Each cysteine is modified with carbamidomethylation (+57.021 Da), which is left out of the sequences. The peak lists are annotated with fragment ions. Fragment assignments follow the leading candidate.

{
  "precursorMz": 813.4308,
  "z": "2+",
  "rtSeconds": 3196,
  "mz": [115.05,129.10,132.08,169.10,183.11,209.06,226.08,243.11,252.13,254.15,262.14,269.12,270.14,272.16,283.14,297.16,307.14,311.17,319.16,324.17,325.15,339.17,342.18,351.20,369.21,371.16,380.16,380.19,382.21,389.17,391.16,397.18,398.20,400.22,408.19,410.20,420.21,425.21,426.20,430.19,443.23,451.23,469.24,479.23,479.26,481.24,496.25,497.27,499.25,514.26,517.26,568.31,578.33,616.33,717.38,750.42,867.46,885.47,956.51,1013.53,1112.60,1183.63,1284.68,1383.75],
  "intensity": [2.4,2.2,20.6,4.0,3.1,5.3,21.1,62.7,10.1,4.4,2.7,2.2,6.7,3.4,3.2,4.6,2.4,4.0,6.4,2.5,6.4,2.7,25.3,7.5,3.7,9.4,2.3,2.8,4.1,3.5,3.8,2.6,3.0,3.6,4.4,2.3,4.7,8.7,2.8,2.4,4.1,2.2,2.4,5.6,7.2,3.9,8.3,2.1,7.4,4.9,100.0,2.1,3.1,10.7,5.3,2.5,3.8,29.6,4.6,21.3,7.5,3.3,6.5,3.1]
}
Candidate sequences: no confident match
Measured neutral mass: 1624.847 Da

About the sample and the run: Sample details: organism: Montipora capitata; material: coral tissue and skeletal matrix. Proteolysis: trypsin. Peptides were fragmented with HCD and the spectra were recorded on Q Exactive.